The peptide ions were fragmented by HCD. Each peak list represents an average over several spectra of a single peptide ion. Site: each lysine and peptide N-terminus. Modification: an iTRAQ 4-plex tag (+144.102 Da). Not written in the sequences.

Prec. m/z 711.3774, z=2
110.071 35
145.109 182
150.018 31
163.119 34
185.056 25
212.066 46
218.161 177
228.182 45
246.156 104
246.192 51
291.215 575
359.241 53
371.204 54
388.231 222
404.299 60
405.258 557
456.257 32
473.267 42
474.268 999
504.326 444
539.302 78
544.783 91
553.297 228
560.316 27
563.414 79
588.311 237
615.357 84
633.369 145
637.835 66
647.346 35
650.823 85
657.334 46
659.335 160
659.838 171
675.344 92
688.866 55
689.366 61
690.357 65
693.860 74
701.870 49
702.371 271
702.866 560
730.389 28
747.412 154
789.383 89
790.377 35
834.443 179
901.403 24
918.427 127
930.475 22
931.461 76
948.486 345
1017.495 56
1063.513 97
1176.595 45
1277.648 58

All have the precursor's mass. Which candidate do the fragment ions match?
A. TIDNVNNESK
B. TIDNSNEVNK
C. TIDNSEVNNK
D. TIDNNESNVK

B. b and y ions that find a matching peak: 9 for A, 17 for B, 13 for C and 12 for D.

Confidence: 0.99
What each peak is: {"145.11": "cleaved tag", "218.16": "a1", "246.16": "b1", "291.22": "y1", "359.24": "b2", "388.23": "y2-NH3", "405.26": "y2", "456.26": "b3-H2O", "474.27": "b3", "504.33": "y3", "560.32": "a4", "588.31": "b4", "615.36": "y4-H2O", "633.37": "y4", "647.35": "a5", "657.33": "b5-H2O", "675.34": "b5", "702.37": "precursor-H2O++", "702.87": "precursor-NH3++", "730.39": "y5-NH3", "747.41": "y5", "789.38": "b6", "790.38": "b6 isotope", "834.44": "y6", "901.40": "b7-NH3", "918.43": "b7", "930.48": "y7-H2O", "931.46": "y7-NH3", "948.49": "y7", "1017.50": "b8", "1063.51": "y8", "1176.60": "y9"}